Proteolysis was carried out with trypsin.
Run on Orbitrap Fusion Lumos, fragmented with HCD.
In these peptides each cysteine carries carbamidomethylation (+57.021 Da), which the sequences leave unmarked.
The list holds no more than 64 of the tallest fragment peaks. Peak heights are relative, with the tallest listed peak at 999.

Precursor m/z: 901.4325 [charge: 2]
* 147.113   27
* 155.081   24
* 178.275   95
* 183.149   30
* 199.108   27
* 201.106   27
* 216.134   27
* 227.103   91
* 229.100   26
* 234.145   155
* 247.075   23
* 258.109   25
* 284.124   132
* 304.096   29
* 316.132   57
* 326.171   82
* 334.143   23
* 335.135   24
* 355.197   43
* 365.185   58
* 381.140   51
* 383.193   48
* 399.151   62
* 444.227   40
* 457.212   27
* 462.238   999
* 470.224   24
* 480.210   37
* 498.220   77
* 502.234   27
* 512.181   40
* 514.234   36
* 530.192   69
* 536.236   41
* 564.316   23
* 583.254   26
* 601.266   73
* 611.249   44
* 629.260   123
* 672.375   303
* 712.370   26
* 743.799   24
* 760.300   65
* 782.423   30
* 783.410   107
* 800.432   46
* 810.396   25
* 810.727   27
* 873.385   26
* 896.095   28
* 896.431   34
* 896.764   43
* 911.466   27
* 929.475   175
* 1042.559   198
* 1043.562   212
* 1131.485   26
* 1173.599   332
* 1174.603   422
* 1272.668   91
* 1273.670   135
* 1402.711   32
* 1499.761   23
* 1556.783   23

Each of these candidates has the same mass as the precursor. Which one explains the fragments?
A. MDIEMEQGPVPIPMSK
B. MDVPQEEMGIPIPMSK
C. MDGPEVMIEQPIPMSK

Result: C, MDGPEVMIEQPIPMSK. For the b and y ions, the match counts are 6 for A, 6 for B and 16 for C.

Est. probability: 0.99
What each peak is: y1 = 147.113; internal-GP = 155.081; internal-PE-28 = 199.108; internal-PM-28 = 201.106; y2-18 = 216.134; internal-PE = 227.103; internal-PM = 229.100; y2 = 234.145; b2 = 247.075; internal-EQ = 258.109; internal-GPE = 284.124; b3 = 304.096; internal-PMS = 316.132; internal-PEV = 326.171; y3 = 365.185; internal-GPEV = 383.193; internal-DGPE = 399.151; y4-18 = 444.227; internal-PEVM = 457.212; y4 = 462.238; internal-MIEQ = 502.234; b5-18 = 512.181; b5 = 530.192; a6 = 601.266; b6-18 = 611.249; b6 = 629.260; y6 = 672.375; b7 = 760.300; y7-18 = 782.423; y7-17 = 783.410; y7 = 800.432; b8 = 873.385; y8-18 = 911.466; y8 = 929.475; y9 = 1042.559; y9 M+1 = 1043.562; y10 = 1173.599; y10 M+1 = 1174.603; y11 = 1272.668; y11 M+1 = 1273.670